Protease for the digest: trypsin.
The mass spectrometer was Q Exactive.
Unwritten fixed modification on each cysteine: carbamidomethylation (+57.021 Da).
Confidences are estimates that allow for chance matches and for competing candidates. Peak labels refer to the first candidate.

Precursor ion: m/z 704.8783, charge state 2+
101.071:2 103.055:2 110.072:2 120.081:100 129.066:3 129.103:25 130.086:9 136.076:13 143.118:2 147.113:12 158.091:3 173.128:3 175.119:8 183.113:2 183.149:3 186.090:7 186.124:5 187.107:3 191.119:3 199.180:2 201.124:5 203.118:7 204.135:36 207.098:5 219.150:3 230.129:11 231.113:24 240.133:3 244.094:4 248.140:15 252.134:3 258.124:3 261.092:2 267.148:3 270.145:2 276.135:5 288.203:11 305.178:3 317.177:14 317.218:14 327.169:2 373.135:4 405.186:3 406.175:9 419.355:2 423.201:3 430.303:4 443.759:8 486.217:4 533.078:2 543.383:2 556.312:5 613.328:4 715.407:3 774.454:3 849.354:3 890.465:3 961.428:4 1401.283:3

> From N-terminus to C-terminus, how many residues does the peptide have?
A total of 12 residues.

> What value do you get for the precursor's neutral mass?
1407.742 Da, where the mass equals 2 times (m/z − 1.00728).

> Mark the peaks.
147.11 y1+; 204.14 y2+; 317.22 y3+; 430.30 y4+; 543.38 y5+; 276.14 b2+; 423.20 b3+; 129.10 y1-H2O+; 130.09 y1-NH3+; 186.12 y2-H2O+; 187.11 y2-NH3+; 258.12 b2-H2O+; 405.19 b3-H2O+; 406.18 b3-NH3+; 849.35 b7-NH3+; 101.07 a1+; 248.14 a2+; 244.09 int NE; 373.14 int NEE; 486.22 int NEEL; 120.08 immonium F

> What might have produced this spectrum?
{"QFFANEELLIGK": "99%"}

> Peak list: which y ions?
y1, y2, y3, y4 and y5.

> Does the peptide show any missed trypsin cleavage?
Missed sites: 0.